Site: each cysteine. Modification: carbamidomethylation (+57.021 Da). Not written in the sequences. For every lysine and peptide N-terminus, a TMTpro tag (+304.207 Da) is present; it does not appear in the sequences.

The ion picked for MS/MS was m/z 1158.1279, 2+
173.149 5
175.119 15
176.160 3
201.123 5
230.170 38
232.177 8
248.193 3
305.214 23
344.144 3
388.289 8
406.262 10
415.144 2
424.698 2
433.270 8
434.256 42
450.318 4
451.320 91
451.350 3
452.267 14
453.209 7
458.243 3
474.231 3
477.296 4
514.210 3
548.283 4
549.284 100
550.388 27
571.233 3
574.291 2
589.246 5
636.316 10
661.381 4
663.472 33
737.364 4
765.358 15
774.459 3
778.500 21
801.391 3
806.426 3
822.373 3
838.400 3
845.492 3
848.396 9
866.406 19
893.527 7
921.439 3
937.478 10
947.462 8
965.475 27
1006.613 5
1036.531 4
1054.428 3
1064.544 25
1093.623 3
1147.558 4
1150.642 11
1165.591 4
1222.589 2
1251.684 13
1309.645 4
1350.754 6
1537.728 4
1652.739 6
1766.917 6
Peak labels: 451.320 y1, 550.388 y2, 663.472 y3, 778.500 y4, 893.527 y5, 1006.613 y6, 434.256 b1, 549.284 b2, 636.316 b3, 765.358 b4, 866.406 b5, 965.475 b6, 1064.544 b7, 1165.591 b8, 1309.645 b10, 848.396 b5-H2O, 947.462 b6-H2O, 406.262 a1, 737.364 a4, 937.478 a6, 201.123 int. TV, 344.144 int. LDD, 305.214 cleaved tag
Possible sequences:
1) EN(+0.98)SETVVTGSLDDLVK [confident, 99%]
Monoisotopic mass: 2314.2401 Da; Share of listed intensity explained: 68%; Backbone bonds with an ion: 14 of 15; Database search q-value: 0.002; Precursor neutral mass: 2314.241 Da; Order not fixed by the main ion series: G9-S10

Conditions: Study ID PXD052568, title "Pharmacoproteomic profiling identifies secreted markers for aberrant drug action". The sample derives from Homo sapiens. The sample: strain: HepaRG. Proteolytic enzyme: trypsin.